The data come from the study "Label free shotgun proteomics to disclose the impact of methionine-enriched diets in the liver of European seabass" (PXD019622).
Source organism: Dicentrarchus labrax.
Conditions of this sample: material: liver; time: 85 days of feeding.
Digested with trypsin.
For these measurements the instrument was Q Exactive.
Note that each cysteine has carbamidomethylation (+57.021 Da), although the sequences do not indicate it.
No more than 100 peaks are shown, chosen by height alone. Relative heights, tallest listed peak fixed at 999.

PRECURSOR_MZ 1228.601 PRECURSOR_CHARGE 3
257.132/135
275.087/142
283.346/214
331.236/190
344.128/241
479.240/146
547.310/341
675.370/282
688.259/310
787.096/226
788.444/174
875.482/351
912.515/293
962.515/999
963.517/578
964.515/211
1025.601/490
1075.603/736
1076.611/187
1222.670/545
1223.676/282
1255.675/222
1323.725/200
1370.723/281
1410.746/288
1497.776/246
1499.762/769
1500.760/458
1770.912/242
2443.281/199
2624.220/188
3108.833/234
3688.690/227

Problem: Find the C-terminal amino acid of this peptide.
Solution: Lysine, symbol K.

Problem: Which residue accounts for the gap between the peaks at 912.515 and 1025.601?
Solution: The two peaks differ by 113.086; this matches leucine or isoleucine (L/I), residue mass 113.084.

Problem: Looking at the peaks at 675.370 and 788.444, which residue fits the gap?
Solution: The spacing comes out at 113.074. That corresponds to leucine or isoleucine (L/I), residue mass 113.084.

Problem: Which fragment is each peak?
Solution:
m/z 331.236: y3 +IAK
m/z 547.310: y5 +SE
m/z 675.370: y6 +Q
m/z 788.444: y7 +I
m/z 875.482: y8 +S
m/z 962.515: y9 +S
m/z 1075.603: y10 +L
m/z 1222.670: y11 +F
m/z 1323.725: y12 +T
m/z 1410.746: y13 +S
m/z 1497.776: y14 +S
m/z 912.515: b8
m/z 1025.601: b9 +L
m/z 1255.675: b11 +TE
m/z 1370.723: b12 +D
m/z 1499.762: b13 +E
m/z 344.128: int PMD
m/z 688.259: int PMDTDQ
m/z 963.517: y9 13C
m/z 964.515: y9 13C2
m/z 1076.611: y10 13C
m/z 1223.676: y11 13C
m/z 1500.760: b13 13C

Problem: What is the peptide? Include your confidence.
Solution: KIAELQTQLTEDEPMDTDQSSTFLSSIQSEIAK (confidence 0.99)